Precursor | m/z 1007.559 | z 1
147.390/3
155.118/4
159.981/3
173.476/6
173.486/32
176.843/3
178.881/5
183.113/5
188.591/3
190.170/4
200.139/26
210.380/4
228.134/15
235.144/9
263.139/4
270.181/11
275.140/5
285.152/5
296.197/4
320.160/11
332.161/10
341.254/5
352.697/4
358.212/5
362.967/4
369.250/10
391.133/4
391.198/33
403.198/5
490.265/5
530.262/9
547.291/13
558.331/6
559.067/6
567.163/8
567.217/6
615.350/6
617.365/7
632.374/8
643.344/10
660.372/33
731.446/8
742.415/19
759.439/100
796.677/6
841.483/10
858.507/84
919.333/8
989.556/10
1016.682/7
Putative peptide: NLYVGLVVM
Certainty: very strong, 99%
Formula: C47H78N10O12S
Calculated mass: 1006.5521 Da
Explained intensity: 71%
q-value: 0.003
From protein: Bax inhibitor 1 (TMBIM6, P55061)
Location: 173-181
Protein's organism: Homo sapiens
Observed mass: 1006.552 Da
Assignments: 759.439 is b(7); 858.507 is b(8); 391.198 is b(3); 660.372 is b(6); 200.139 is a(2); 742.415 is b(7)-NH3; 228.134 is b(2); 547.291 is b(5); 320.160 is int. YVG; 270.181 is int. VGL; 369.250 is int. VGLV; 841.483 is b(8)-NH3; 643.344 is b(6)-NH3; 989.556 is prec-H2O; 530.262 is b(5)-NH3; 235.144 is int. YV-CO; 632.374 is a(6); 731.446 is a(7); 617.365 is y(6); 490.265 is b(4); 263.139 is int. YV

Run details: The specimen is from Homo sapiens. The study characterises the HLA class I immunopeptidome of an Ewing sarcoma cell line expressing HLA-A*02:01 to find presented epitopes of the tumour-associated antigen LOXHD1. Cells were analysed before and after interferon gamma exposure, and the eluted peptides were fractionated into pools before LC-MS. HLA-I complexes from SK-N-MC/HLA-A*02:01 cells were immunoprecipitated (bb7.2 then w6/32) and acid-eluted. Peptides were fractionated on monolithic C18 RP-HPLC into pools, then analysed label-free on an Orbitrap Fusion. Sample details: run type: fraction series; strain: SK-N-MC expressing HLA-A*02:01; material: cells; health: Ewing sarcoma; treatment: untreated; extract: HLA class I peptides (bb7.2 immunoprecipitation); fraction: 10. Was there a digestion step? No, the peptides were measured without protease treatment. Measurements were performed with Orbitrap Fusion as the instrument.